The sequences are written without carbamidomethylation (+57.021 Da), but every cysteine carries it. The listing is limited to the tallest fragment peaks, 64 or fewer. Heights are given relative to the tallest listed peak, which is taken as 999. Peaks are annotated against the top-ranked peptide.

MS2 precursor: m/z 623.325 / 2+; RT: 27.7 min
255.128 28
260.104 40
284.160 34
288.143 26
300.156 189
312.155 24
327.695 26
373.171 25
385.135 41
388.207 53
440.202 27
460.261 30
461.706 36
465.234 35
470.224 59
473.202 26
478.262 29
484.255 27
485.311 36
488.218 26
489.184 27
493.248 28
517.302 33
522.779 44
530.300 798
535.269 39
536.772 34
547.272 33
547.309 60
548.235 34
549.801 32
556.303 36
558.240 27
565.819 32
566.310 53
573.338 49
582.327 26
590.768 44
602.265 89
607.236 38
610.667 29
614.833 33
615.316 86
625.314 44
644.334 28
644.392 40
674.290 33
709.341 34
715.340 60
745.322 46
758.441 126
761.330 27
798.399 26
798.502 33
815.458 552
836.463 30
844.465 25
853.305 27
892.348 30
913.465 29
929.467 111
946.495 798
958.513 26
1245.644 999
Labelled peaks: {"y5": 644.392, "y6 +N": 758.441, "y7 +G": 815.458, "y8 +M": 946.495, "y9(2+) +I": 530.300, "y10(2+) +A": 565.819, "b3 +DAI": 300.156, "b5 +MG": 488.218, "b6 +N": 602.265, "b7 +I": 715.340, "y8-17": 929.467, "y8-17(2+)": 465.234, "prec": 1245.644}
Hits:
1) DAIMGNIPMKR, probability 99%
Modifications: none
Elemental formula: C52H92N16O15S2
Calculated monoisotopic mass: 1244.6369 Da
Organism: Brucella abortus
Precursor neutral mass: 1244.635 Da
Order not shown by the fragments: P8-R11

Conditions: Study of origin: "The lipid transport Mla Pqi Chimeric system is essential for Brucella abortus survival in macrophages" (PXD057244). Sample source (organism): Brucella abortus. Sample conditions: material: cell lysate; extract: Strep-tag affinity pull-down of MpcA (MagStrep XT beads). Peptides were produced with trypsin as the protease. Spectrometer: timsTOF Pro.